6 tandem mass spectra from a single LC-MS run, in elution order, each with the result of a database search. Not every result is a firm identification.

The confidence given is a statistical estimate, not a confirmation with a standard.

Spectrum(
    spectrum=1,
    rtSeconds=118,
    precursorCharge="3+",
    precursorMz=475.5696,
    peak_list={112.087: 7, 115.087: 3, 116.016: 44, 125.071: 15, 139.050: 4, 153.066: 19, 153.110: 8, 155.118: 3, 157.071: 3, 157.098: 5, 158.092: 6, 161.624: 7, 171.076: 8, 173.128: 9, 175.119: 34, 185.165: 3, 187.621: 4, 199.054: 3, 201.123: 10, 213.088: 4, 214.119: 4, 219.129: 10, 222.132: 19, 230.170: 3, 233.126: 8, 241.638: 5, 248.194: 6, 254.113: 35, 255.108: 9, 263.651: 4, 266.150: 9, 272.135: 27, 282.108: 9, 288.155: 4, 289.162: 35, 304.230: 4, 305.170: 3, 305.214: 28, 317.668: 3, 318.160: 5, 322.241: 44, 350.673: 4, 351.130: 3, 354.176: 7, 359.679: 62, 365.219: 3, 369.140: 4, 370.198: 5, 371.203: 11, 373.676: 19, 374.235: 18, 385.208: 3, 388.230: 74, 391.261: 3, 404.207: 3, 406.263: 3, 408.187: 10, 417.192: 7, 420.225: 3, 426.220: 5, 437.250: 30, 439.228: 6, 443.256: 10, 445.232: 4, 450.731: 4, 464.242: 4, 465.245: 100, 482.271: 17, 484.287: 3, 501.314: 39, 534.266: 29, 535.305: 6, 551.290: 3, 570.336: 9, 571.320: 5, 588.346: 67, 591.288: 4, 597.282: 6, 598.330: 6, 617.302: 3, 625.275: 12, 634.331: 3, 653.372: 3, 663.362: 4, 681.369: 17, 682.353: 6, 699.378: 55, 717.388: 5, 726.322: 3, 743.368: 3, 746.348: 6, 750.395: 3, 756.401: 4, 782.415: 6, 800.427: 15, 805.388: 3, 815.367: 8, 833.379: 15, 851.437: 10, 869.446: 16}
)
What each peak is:
y1 +R: 175.119
y2 +N: 289.162
y3 +V: 388.230
y4 +L: 501.314
y5 +S: 588.346
y6 +E[Dehydrated]: 699.378
y7 +T: 800.427
b1 +[TMTpro]-C[Carbamidomethyl]: 465.245
b2 +C[Carbamidomethyl]: 625.275
b3 +T: 726.322
y1-NH3: 158.092
y2-NH3: 272.135
y3-NH3: 371.203
y4-NH3: 484.287
y5-H2O: 570.336
y5-NH3: 571.320
y6-H2O: 681.369
y6-NH3: 682.353
y7-H2O: 782.415
a1: 437.250
a2: 597.282
int SL-CO: 173.128
int SL: 201.123
int TE[Dehydrated]: 213.088
int VN: 214.119
immonium R-NH3: 112.087
intact tag: 305.214
Leading candidate: [TMTpro]-C[Carbamidomethyl]C[Carbamidomethyl]TE[Dehydrated]SLVNR
How sure: fairly confident, 90%
Bond coverage: 8 of 8
Observed mass: 1423.687 Da

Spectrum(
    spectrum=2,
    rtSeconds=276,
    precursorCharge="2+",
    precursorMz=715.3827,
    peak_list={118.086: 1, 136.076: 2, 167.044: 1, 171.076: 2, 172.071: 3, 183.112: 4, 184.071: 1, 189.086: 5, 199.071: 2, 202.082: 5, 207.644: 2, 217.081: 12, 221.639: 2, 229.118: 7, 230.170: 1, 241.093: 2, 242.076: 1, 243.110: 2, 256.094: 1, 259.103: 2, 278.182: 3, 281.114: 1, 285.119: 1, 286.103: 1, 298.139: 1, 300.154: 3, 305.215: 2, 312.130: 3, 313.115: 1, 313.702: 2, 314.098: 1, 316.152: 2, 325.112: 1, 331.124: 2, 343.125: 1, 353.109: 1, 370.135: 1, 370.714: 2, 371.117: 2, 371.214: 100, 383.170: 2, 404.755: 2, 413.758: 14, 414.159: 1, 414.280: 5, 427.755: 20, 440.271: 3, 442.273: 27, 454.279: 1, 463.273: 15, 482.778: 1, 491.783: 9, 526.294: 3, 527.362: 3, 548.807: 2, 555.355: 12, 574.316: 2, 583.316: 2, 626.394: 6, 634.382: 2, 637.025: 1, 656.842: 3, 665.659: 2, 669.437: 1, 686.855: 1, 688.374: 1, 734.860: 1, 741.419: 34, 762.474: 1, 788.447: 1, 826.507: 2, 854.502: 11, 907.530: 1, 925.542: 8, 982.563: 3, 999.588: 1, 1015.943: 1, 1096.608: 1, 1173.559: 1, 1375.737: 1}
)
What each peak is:
y1 +V: 118.086
b1 +[TMTpro]-H: 442.273
b2 +I: 555.355
b3 +A: 626.394
b4 +D: 741.419
b5 +L: 854.502
b5++: 427.755
b6 +A: 925.542
b6++: 463.273
b7 +G: 982.563
b7++: 491.783
b8 +N: 1096.608
b8++: 548.807
b10++ +SE: 656.842
y2-H2O: 229.118
y3-H2O: 316.152
b6-H2O: 907.530
b7-H2O++: 482.778
b9-H2O++: 583.316
a1: 414.280
a2: 527.362
a5: 826.507
int GN: 172.071
int NS-H2O: 184.071
int SE-CO: 189.086
int SE-H2O: 199.071
int NS: 202.082
int SE: 217.081
int GNS-H2O: 241.093
int AGN: 243.110
int GNS: 259.103
int IAD: 300.154
int NSE-H2O: 313.115
int NSE: 331.124
intact tag: 305.215
Leading candidate: [TMTpro]-HIADLAGNSEV
How sure: confident, 99%
Bond coverage: 9 of 10
Observed mass: 1428.751 Da

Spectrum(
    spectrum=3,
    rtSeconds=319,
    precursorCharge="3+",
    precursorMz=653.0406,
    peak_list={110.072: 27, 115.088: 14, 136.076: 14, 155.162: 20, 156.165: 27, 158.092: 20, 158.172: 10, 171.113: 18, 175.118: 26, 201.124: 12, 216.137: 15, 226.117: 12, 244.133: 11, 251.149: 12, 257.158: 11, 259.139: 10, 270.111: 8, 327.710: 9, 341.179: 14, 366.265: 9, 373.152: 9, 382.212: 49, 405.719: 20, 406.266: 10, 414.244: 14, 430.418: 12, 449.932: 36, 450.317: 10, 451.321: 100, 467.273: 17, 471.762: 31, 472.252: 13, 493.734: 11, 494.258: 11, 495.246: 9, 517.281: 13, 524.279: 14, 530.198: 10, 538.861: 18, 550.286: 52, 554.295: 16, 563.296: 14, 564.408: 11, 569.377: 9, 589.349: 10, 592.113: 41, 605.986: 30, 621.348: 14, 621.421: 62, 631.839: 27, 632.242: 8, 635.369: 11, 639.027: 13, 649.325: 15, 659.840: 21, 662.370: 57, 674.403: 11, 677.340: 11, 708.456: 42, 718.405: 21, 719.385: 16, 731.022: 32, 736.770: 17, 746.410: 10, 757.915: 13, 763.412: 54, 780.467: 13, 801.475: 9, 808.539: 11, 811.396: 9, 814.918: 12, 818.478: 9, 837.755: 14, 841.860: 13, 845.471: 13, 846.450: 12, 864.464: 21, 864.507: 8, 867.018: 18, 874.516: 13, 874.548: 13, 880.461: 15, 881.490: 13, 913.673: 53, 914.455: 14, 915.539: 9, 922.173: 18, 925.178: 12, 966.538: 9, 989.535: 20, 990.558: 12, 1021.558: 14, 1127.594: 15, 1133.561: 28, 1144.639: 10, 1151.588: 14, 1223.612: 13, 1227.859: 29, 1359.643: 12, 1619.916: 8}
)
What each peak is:
y1 +K[TMTpro]: 451.321
y2 +I: 564.408
y3 +G: 621.421
y4 +S: 708.456
b2 +[TMTpro]-EE: 563.296
b3 +V: 662.370
b4 +T: 763.412
b5 +T: 864.464
b5-H2O: 846.450
b9-NH3++: 659.840
a1: 406.266
int REVS: 472.252
Leading candidate: [TMTpro]-EEVTTREVSGIK[TMTpro] at M+1
How sure: fairly confident, 90%
Bond coverage: 8 of 11
Observed mass: 1956.100 Da (M+1 peak)

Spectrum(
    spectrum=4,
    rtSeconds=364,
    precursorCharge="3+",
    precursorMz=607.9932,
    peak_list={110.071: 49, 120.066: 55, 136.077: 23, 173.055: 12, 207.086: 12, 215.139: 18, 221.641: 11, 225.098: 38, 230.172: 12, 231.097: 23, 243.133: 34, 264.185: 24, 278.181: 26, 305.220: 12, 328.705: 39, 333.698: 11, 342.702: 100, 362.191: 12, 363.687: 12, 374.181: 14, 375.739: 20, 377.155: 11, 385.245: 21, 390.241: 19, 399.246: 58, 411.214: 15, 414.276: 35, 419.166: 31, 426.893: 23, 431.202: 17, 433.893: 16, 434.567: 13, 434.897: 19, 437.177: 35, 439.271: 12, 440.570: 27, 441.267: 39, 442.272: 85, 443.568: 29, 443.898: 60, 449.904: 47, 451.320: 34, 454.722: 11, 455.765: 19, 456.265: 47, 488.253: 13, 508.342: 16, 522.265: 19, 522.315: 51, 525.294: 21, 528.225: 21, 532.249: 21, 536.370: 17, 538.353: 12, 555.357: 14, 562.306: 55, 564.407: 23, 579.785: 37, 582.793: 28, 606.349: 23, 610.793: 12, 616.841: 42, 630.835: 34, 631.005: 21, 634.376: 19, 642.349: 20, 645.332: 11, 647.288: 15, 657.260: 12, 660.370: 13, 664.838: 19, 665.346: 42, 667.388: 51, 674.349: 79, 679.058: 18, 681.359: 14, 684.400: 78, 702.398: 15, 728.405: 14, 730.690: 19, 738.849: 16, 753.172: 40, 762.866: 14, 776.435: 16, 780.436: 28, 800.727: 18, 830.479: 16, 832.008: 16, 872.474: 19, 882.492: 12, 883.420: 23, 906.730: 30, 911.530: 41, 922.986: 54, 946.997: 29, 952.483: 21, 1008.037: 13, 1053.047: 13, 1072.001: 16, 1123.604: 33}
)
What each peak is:
y1 +T: 120.066
y3 +IE: 362.191
y5 +SI: 562.306
b1 +[TMTpro]-H: 442.272
b1++: 221.641
b2 +L: 555.357
b2++: 278.181
b3 +E: 684.400
b3++: 342.702
b4++ +I: 399.246
b5 +N: 911.530
b5++: 456.265
b7 +PD: 1123.604
b8++ +H: 630.835
b9++ +S: 674.349
y2-H2O: 231.097
y6-H2O: 681.359
b3-H2O++: 333.698
b4-H2O++: 390.241
b9-H2O++: 665.346
a1: 414.276
int PDHS: 437.177
immonium H: 110.071
Leading candidate: [TMTpro]-HLEINPDHSIIET
How sure: confident, 99%
Bond coverage: 10 of 12
Observed mass: 1820.958 Da

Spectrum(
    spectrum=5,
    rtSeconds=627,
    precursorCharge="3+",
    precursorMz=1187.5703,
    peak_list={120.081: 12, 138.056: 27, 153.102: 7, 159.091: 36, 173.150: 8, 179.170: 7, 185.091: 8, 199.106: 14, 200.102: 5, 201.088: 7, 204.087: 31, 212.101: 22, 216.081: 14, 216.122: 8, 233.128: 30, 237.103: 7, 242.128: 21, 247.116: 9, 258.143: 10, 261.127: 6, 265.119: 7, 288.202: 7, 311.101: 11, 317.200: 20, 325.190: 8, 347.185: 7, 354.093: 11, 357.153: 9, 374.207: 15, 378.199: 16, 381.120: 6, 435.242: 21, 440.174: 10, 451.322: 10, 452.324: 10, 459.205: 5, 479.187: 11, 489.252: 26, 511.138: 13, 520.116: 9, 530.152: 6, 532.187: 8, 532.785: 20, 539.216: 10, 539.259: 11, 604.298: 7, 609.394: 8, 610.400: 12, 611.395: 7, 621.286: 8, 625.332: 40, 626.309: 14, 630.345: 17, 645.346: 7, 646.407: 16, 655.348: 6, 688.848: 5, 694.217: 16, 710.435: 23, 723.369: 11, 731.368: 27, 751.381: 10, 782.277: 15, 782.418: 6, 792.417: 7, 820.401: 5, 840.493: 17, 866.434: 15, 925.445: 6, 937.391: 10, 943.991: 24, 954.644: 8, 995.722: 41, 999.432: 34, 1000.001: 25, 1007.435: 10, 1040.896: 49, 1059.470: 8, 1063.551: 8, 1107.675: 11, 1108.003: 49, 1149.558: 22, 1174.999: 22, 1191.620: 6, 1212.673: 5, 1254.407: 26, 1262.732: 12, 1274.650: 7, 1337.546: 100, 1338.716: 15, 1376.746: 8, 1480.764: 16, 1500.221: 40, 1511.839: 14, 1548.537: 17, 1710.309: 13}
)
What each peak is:
y1 +K[TMTpro]: 451.322
y3 +SA: 609.394
y4 +T: 710.435
y8: 1212.673
b7: 1063.551
b8 +Q: 1191.620
b9-H2O: 1274.650
immonium W: 159.091
y3 13C: 610.400
Leading candidate: [TMTpro]-QVTTEEAQTWC[Carbamidomethyl]MENGDYPYLETSAK[TMTpro] at M+1
How sure: tentative, 40%
Other candidates: [TMTpro]-QVTTEEAQTWC[Carbamidomethyl]MEN[Deamidated]GDYPYLETSAK[TMTpro] (doubtful, 5%)
Either deamidation, or the instrument picked a heavier isotope.
Observed mass: 3559.689 Da (M+1 peak)

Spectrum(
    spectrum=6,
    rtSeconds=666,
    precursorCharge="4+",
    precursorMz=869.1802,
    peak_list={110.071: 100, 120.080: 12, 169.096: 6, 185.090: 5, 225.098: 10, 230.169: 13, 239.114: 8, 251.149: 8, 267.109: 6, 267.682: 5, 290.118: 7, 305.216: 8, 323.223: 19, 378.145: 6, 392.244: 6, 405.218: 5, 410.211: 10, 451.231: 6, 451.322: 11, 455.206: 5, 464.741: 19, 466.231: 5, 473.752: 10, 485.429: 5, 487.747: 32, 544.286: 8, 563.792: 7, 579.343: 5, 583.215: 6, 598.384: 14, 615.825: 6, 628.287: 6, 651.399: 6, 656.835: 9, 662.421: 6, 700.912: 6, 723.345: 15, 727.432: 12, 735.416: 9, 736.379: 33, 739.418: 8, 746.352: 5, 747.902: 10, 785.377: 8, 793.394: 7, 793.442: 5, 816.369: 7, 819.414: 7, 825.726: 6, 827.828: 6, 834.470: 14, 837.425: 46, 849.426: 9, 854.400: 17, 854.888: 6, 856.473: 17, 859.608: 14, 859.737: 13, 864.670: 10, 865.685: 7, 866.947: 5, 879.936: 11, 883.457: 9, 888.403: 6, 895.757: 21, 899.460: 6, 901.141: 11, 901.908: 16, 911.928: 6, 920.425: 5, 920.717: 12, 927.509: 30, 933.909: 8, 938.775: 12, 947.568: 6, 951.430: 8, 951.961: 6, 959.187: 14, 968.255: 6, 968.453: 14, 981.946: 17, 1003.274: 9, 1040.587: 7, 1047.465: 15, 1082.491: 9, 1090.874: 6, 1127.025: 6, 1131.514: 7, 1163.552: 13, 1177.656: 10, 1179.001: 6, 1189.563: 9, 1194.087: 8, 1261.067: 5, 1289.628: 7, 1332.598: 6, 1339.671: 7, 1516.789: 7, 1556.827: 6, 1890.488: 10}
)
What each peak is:
y1 +K[TMTpro]: 451.322
y2 +F: 598.384
y3 +E: 727.432
y4 +E: 856.473
y5 +A: 927.509
y6 +L: 1040.587
y7 +H: 1177.656
y10++ +MVS: 747.902
y12++ +N[Deamidated]R: 883.457
b1 +[TMTpro]-S: 392.244
b5: 736.379
b6 +T: 837.425
b7++ +H: 487.747
b8++ +L: 544.286
b12++: 723.345
b14++ +FD: 854.400
b6-H2O: 819.414
b9-H2O++: 563.792
b11-H2O++: 656.835
parent-NH3++++: 864.670
int HLAE: 451.231
int MVSH: 455.206
immonium H: 110.071
immonium F: 120.080
intact tag: 305.216
Leading candidate: [TMTpro]-STAGDTHLGGEDFDN[Deamidated]RMVSHLAEEFK[TMTpro] at M+1
How sure: fairly confident, 90%
Bond coverage: 15 of 25
Observed mass: 3472.692 Da (M+1 peak)

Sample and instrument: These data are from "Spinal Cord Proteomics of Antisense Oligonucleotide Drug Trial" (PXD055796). Derived from Homo sapiens. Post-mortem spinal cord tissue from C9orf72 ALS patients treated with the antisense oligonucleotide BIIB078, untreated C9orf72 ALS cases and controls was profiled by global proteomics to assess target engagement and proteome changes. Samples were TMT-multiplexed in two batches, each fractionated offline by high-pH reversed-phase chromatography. The sample: run type: fraction series; material: spinal cord tissue; extract: high-pH reversed-phase peptide fraction; fraction: 56. Digestion enzyme: trypsin. Run on Orbitrap Astral, fragmented with HCD.